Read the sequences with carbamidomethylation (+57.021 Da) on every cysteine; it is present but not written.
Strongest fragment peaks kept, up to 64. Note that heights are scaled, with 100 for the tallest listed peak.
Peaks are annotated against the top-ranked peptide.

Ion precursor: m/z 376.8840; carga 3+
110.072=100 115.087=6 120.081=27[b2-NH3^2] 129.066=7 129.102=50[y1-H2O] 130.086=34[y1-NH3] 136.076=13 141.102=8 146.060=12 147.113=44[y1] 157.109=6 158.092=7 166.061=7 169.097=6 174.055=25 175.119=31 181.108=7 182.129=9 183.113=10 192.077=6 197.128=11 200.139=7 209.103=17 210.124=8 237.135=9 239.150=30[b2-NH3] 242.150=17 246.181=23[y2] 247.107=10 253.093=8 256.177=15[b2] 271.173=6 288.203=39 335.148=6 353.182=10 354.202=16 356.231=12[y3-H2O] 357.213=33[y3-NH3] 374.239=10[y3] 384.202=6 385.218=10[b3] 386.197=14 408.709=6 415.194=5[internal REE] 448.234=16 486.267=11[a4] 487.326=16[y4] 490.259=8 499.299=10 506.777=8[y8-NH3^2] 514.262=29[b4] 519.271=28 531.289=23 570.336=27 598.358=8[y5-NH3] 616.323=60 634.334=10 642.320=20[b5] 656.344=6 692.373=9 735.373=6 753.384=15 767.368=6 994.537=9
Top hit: VREEQLQVK
Estimated confidence: 0.99
Alternatives: nothing close
Molecular formula: C48H85N15O16 | Theoretical neutral mass: 1127.6299 Da | Mass error: +0.3 ppm | Share of listed intensity explained: 36% | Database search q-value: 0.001

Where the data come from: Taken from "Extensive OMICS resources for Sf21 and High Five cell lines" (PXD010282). The study's record names Spodoptera frugiperda and Trichoplusia ni. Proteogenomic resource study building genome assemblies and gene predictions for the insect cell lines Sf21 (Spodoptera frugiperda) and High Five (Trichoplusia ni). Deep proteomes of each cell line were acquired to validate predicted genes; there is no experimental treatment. Peptides were produced with trypsin as the protease. Note that fragments of known charge are reported as if singly charged.